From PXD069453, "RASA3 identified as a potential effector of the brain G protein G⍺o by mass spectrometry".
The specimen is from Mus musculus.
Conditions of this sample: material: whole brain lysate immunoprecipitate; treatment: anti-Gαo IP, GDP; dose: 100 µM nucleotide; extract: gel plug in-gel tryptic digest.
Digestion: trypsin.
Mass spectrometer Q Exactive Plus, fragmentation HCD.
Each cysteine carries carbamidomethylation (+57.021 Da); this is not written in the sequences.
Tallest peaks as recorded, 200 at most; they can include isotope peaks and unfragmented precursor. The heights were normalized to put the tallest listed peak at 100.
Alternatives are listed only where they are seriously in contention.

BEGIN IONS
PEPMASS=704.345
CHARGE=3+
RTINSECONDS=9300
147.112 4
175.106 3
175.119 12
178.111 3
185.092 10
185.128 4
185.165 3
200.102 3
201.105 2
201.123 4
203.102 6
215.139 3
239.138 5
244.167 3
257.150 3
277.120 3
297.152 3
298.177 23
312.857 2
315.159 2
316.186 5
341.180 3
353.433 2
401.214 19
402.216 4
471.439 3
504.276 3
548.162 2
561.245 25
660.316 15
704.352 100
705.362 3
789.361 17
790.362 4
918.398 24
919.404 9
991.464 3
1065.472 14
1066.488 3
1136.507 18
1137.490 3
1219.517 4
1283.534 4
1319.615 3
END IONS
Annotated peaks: y1 +R = 175.119 | y3 +PE = 401.214 | y4 +C = 561.245 | y5 +V = 660.316 | y6 +E = 789.361 | y7 +E = 918.398 | y8 +F = 1065.472 | y9 +A = 1136.507 | y10 +M[Oxidation] = 1283.534 | b2 +TT = 203.102 | b3 +L = 316.186 | b2-18 = 185.092 | b3-18 = 298.177 | a2 = 175.106 | int(TL) = 215.139 | int(FE) = 277.120 | y3 isotope = 402.216 | y6 isotope = 790.362 | y7 isotope = 919.404
Putative peptide: TTLVAGSVVM[Oxidation]AFEEVCPER
Estimated probability: 0.99
Formula: C90H147N23O31S2; Calculated mass: 2110.0075 Da; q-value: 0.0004; Protein: AP-3 complex subunit beta-2 (Ap3b2, Q9JME5); Protein positions: 195-213; Organism: Mus musculus; Precursor neutral mass: 2110.013 Da